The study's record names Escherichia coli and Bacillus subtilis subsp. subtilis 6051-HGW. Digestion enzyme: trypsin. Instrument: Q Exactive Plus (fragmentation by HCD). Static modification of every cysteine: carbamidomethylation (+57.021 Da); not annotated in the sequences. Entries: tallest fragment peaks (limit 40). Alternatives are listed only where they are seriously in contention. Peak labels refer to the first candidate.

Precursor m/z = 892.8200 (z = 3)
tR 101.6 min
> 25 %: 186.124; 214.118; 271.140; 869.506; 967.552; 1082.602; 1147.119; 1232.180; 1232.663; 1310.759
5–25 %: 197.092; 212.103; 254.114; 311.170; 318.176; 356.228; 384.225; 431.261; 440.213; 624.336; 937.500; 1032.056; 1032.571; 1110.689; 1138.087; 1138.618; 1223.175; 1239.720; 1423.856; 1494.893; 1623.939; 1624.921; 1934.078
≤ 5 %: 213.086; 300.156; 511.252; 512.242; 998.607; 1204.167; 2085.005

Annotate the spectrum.
318.176: y3 +GNK, 431.261: y4 +I, 869.506: y8, 1110.689: y10 +LK, 1239.720: y11 +E, 1310.759: y12 +A, 1423.856: y13 +I, 1494.893: y14 +A, 1623.939: y15 +E, 1934.078: y18 +PNV, 967.552: y18 2+, 1082.602: y20 2+ +TE, 1147.119: y21 2+ +E, 1232.180: y23 2+ +GL, 214.118: b2 +NV, 271.140: b3 +G, 384.225: b4 +L, 1138.618: y21-NH3 2+, 1223.175: y23-H2O 2+, 197.092: b2-NH3, 254.114: b3-NH3, 186.124: a2, 356.228: a4, 212.103: int. PN, 213.086: int. PD, 300.156: int. GLE, 311.170: int. PNV, 440.213: int. EPNV, 511.252: int. PNVEA, 624.336: int. PNVEAI

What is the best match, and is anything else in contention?
NVGLETEPNVEAIAELKPDLIIGNK
Conf.: very strong, 99%

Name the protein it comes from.
Probable siderophore-binding lipoprotein YfiY (yfiY, O31567, Bacillus subtilis), residues 100 to 124.

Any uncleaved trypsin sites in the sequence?
Missed sites: 0.

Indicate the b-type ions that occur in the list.
b2, b3 and b4.